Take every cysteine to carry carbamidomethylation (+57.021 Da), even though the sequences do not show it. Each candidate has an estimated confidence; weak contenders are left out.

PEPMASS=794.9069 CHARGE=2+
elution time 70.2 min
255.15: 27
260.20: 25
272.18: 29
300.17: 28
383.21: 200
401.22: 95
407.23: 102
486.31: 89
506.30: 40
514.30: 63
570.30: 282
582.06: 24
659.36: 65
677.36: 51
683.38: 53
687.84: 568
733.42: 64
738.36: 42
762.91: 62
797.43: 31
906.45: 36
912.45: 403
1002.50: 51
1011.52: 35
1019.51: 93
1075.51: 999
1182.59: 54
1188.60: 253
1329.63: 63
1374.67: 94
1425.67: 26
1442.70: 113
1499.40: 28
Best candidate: LTWIYDNIYM(ox)IK, 99%
Chemical formula: C76H113N15O20S; Mass error: -0.9 ppm; Protein match: Rhoptry-associated protein 1 (PF3D7_1410400, Q8ILZ1); Protein positions: 563-574; Species: Plasmodium falciparum; Measured neutral mass: 1587.799 Da; Order taken from the database: none
Ions assigned:
260.20 → y(2)
407.23 → y(3)
570.30 → y(4)
683.38 → y(5)
797.43 → y(6)
912.45 → y(7)
1075.51 → y(8)
1188.60 → y(9)
1374.67 → y(10)
687.84 → y(10)++
738.36 → y(11)++
401.22 → b(3)
514.30 → b(4)
677.36 → b(5)
906.45 → b(7)
1019.51 → b(8)
1182.59 → b(9)
1329.63 → b(10)
1442.70 → b(11)
506.30 → y(4)-CH4SO
733.42 → y(6)-CH4SO
1011.52 → y(8)-CH4SO
383.21 → b(3)-H2O
659.36 → b(5)-H2O
1002.50 → b(8)-NH3
1425.67 → b(11)-NH3
486.31 → a(4)
762.91 → p-CH4SO++
272.18 → internal WI-CO
300.17 → internal WI

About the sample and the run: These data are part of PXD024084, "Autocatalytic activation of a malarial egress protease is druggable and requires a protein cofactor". The biological material was derived from Plasmodium falciparum 3D7. Recorded for this sample: material: schizonts (in human erythrocytes); extract: anti-HA immunoprecipitate, SDS-PAGE gel band; fraction: gel band F. Enzyme used for proteolysis: trypsin. Spectra were acquired by CID fragmentation; the instrument was Orbitrap Fusion Lumos.